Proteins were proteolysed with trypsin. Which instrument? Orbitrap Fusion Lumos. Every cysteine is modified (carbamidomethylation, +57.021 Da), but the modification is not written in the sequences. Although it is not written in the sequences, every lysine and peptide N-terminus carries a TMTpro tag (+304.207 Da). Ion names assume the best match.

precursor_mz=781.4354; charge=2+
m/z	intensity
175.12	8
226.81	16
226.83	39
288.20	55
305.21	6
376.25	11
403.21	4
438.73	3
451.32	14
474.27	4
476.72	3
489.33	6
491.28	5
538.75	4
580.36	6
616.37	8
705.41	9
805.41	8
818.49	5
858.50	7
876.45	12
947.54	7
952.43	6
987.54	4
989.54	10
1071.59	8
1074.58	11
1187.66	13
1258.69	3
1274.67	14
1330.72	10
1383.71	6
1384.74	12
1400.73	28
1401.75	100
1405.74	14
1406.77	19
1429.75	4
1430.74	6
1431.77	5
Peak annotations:
175.12 → y1+
288.20 → y2+
474.27 → y4+
1071.59 → y10+
491.28 → b2+
805.41 → b5+
876.45 → b6+
989.54 → b7+
1274.67 → b10+
305.21 → whole tag
Sequences that fit: {"GEGWAAIVADLR": "confident, 99%"}
Chemical formula: C64[13C]7H113N17[15N]2O20
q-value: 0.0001